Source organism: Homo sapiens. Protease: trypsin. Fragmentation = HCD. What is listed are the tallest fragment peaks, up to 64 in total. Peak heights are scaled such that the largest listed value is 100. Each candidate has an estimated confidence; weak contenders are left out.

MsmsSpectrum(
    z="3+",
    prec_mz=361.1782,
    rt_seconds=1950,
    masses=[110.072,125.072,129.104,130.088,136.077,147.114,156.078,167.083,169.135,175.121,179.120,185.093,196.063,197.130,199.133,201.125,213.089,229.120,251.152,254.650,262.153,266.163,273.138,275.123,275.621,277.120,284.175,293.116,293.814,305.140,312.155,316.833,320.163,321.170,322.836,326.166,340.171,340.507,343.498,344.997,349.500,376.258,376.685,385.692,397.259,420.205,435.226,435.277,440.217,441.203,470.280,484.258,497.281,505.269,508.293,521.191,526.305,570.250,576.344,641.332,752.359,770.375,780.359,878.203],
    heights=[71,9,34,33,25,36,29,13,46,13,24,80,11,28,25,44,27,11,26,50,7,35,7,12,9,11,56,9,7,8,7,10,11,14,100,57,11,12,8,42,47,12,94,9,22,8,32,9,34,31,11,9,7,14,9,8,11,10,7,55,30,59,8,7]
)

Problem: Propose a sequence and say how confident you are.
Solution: DPVEDELHK
ID confidence: almost certain

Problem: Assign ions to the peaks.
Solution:
* 110.072 = imm(H)
* 129.104 = y1-H2O
* 130.088 = y1-NH3
* 147.114 = y1
* 169.135 = internal PV-CO
* 185.093 = a2
* 197.130 = internal PV
* 199.133 = y3²⁺
* 201.125 = internal VE-CO
* 213.089 = b2
* 229.120 = internal VE
* 251.152 = internal LH
* 254.650 = y4-H2O²⁺
* 266.163 = y2-H2O
* 284.175 = y2
* 312.155 = b3
* 321.170 = y5²⁺
* 322.836 = y8³⁺
* 376.685 = y6-H2O²⁺
* 385.692 = y6²⁺
* 397.259 = y3
* 435.226 = y7²⁺
* 441.203 = b4
* 508.293 = y4-H2O
* 526.305 = y4
* 570.250 = internal PVEDE
* 641.332 = y5
* 752.359 = y6-H2O
* 770.375 = y6